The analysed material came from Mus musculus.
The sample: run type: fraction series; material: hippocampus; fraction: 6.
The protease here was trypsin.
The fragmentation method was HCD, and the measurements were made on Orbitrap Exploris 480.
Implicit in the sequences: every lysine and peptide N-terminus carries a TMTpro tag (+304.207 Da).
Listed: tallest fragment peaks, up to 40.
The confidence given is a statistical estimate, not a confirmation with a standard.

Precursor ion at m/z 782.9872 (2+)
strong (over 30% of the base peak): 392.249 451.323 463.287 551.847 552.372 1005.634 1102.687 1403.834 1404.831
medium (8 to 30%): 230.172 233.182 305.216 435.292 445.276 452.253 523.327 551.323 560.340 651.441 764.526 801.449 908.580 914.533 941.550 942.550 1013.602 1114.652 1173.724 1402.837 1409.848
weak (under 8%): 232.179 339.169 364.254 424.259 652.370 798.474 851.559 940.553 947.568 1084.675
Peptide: SAPPGSLVTK (confidence 99%)
Calculated monoisotopic mass: 1563.9481 Da
Precursor mass error: +7.5 ppm
Bond coverage: 9 of 9
Source protein: Protocadherin gamma-C5 (Pcdhgc5, Q91XW9)
Organism: Mus musculus
Observed mass: 1563.960 Da
Annotated peaks:
| m/z | ion |
|---|---|
| 305.22 | intact tag |
| 339.17 | int(PPGS) |
| 364.25 | a1 |
| 392.25 | b1 |
| 435.29 | a2 |
| 445.28 | b2-H2O |
| 451.32 | y1 |
| 452.25 | int(PPGSL) |
| 463.29 | b2 |
| 551.32 | int(PPGSLV) |
| 551.85 | y8^2 |
| 552.37 | y2 |
| 560.34 | b3 |
| 651.44 | y3 |
| 764.53 | y4 |
| 801.45 | b6 |
| 851.56 | y5 |
| 908.58 | y6 |
| 914.53 | b7 |
| 1005.63 | y7 |
| 1013.60 | b8 |
| 1084.68 | y8-H2O |
| 1102.69 | y8 |
| 1114.65 | b9 |
| 1173.72 | y9 |